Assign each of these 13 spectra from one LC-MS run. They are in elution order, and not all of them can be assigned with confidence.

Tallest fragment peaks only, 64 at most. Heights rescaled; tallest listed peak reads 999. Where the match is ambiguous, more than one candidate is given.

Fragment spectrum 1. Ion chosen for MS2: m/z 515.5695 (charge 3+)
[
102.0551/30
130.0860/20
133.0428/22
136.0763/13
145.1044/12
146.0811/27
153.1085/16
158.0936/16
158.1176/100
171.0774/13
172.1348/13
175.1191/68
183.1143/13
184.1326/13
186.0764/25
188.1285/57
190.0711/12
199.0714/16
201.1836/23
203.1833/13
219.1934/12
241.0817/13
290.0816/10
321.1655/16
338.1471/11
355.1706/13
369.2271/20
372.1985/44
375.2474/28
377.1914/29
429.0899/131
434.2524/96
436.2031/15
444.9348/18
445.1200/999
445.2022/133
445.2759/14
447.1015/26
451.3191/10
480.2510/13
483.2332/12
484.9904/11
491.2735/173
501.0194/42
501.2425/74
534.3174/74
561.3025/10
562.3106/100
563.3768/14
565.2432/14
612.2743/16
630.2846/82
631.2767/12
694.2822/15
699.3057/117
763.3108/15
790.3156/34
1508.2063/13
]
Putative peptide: unassigned

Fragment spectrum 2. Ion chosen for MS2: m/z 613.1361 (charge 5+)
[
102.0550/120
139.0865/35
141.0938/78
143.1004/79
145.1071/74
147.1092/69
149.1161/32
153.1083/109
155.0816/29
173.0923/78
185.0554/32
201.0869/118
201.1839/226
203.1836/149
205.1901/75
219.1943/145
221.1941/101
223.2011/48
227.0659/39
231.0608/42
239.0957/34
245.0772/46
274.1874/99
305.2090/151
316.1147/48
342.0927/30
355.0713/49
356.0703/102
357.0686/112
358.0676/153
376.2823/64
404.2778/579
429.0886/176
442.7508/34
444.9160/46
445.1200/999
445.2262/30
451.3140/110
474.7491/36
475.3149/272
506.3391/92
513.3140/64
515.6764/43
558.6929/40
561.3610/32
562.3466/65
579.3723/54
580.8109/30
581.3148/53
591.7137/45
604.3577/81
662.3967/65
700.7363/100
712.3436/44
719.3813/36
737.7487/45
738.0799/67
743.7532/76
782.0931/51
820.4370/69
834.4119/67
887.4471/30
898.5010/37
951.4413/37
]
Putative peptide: unknown

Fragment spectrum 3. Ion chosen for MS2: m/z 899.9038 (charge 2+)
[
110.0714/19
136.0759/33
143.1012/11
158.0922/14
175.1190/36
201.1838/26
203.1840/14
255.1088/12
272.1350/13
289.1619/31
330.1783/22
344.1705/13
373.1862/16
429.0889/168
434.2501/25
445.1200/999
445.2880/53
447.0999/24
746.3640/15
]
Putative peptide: none found

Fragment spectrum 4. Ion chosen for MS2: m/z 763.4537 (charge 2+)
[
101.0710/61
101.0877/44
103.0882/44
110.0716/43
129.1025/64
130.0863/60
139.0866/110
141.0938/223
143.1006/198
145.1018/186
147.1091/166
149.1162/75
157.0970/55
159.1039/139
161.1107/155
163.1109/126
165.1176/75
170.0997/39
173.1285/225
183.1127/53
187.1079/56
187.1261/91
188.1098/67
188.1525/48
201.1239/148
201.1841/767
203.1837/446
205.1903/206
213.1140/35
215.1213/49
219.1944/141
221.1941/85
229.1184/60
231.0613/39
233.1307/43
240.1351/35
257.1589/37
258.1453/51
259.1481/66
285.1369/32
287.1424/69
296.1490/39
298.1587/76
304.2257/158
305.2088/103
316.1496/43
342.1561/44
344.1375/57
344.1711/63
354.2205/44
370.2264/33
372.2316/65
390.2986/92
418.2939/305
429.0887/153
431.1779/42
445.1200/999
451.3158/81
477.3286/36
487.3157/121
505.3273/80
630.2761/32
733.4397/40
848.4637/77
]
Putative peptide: (+304.21)-LSLDDVQK(+304.21) [0.90]
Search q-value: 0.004
Fragment ions: {"451.3158": "y1", "418.2939": "b1", "505.3273": "b2", "733.4397": "b4", "848.4637": "b5", "487.3157": "b2-H2O", "390.2986": "a1", "477.3286": "a2", "101.0710": "Q immonium", "305.2088": "cleaved tag"}

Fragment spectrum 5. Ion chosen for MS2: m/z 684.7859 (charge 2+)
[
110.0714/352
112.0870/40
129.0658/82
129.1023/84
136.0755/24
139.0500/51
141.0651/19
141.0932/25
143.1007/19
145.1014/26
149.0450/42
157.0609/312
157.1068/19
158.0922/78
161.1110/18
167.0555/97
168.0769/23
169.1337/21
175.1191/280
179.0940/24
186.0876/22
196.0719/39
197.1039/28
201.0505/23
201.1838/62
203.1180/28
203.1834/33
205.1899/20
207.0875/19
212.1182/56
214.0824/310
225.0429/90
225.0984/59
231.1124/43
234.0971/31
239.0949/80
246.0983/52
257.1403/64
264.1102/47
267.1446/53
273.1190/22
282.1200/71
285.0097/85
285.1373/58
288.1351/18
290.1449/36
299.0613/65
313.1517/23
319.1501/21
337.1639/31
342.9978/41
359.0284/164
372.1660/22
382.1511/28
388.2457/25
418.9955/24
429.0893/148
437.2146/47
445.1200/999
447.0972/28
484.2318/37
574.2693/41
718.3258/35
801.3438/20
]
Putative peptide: unassigned

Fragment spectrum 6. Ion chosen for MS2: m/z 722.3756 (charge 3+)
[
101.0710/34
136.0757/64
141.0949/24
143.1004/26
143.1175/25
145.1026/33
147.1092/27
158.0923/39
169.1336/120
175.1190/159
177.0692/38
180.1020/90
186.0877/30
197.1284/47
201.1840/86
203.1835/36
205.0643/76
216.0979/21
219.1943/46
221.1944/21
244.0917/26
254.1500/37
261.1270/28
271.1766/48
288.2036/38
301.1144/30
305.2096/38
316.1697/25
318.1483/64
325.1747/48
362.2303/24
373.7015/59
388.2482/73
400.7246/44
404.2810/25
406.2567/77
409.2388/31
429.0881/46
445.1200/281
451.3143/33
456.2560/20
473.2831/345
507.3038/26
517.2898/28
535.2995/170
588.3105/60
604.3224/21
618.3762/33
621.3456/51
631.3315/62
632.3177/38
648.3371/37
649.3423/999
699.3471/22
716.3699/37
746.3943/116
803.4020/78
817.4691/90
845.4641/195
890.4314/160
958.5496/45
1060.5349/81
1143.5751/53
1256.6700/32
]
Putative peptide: no peptide assigned

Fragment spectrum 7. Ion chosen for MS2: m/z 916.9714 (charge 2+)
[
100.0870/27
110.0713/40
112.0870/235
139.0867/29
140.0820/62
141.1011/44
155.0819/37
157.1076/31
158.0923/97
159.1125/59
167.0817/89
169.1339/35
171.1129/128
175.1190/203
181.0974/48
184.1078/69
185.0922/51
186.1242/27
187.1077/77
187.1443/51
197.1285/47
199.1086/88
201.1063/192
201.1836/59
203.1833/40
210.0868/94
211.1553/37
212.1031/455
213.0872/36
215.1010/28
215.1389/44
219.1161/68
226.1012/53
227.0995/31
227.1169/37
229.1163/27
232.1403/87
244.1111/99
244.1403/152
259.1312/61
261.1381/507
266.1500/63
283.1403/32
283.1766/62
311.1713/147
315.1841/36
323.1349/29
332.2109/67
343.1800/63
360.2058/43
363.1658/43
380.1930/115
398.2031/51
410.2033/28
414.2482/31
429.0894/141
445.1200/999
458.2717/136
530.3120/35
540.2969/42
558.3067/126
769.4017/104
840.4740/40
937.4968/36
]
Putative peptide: unknown

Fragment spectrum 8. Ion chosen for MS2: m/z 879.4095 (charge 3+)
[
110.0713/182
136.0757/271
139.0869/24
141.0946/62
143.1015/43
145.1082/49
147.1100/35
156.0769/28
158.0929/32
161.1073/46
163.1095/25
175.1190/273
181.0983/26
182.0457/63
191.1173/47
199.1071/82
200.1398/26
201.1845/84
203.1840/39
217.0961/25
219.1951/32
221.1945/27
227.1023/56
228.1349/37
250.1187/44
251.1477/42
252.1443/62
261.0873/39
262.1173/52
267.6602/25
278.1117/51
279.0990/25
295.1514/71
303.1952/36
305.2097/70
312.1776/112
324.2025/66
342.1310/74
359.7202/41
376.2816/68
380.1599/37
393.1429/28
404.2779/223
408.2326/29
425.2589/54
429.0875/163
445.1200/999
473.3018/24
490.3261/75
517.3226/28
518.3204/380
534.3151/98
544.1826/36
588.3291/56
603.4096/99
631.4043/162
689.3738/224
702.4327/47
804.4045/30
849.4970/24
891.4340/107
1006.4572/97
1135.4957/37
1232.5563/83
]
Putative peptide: no confident match

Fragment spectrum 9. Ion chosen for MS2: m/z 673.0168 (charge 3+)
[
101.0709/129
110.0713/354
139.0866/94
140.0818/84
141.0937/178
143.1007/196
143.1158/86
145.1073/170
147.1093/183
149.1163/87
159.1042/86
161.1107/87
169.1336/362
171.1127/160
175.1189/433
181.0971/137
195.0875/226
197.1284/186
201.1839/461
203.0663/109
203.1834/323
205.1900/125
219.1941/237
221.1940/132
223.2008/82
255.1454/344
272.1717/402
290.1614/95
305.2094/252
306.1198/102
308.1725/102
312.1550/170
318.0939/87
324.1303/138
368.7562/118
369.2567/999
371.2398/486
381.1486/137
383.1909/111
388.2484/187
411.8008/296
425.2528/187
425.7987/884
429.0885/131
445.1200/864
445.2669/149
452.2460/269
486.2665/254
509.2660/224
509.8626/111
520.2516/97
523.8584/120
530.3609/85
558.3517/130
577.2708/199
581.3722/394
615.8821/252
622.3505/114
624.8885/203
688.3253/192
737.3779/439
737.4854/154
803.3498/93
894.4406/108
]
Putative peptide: (+304.21)-M(+15.99)GLDPTQFPVGEHGIV [0.90]
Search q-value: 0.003
Fragment ions: {"425.2528": "y4", "452.2460": "b1", "509.2660": "b2", "622.3505": "b3", "737.3779": "b4", "445.2669": "b2-CH4SO", "558.3517": "b3-CH4SO", "101.0709": "Q immonium", "110.0713": "H immonium", "305.2094": "cleaved tag"}

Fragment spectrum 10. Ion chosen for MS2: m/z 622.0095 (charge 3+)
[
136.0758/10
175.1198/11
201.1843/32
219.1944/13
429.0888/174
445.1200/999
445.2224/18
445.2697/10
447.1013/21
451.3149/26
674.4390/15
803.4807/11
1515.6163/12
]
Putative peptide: no confident match

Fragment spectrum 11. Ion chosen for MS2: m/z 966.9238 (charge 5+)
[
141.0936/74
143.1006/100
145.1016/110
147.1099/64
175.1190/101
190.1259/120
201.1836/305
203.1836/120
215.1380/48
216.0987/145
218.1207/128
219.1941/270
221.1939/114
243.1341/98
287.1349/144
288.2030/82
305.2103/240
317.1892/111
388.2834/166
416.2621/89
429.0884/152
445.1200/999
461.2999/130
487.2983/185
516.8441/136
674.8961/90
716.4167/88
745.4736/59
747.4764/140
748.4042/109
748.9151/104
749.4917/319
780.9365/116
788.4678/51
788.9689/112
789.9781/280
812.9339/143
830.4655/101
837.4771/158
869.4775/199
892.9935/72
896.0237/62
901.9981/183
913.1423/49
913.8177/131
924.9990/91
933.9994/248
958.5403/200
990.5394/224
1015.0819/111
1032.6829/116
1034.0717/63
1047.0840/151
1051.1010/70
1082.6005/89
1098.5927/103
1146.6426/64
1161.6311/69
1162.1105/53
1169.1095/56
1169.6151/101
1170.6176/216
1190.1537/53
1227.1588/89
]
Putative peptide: not identified

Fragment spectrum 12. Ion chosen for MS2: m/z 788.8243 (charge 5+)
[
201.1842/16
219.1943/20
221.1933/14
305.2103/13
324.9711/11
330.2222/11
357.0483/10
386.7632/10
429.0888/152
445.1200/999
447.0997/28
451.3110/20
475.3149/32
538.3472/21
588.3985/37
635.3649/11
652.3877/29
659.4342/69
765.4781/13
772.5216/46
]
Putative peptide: (+304.21)-GIIAILDDAC(+57.02)M(+15.99)NVGK(+304.21)VTDGM(+15.99)FLEALNSK(+304.21) [0.90]
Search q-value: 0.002
Fragment ions: {"451.3110": "y1", "538.3472": "y2", "652.3877": "y3", "765.4781": "y4", "475.3149": "b2", "588.3985": "b3", "659.4342": "b4", "772.5216": "b5", "635.3649": "y3-NH3", "305.2103": "cleaved tag"}

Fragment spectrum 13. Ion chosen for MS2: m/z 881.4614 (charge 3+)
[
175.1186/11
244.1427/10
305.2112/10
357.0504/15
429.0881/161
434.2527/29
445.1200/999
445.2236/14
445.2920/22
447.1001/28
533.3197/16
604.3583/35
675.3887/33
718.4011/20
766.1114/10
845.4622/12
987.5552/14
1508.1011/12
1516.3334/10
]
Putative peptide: no reliable match

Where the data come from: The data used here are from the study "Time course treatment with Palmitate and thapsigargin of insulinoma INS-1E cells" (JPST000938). Organism: Rattus rattus. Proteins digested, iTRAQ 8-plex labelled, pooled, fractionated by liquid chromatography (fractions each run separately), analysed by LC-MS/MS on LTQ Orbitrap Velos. Sample conditions: material: INS-1E insulinoma cells; strain: INS-1E. The digesting enzyme was trypsin. The mass spectrometer used was LTQ Orbitrap Velos, with HCD as the fragmentation method.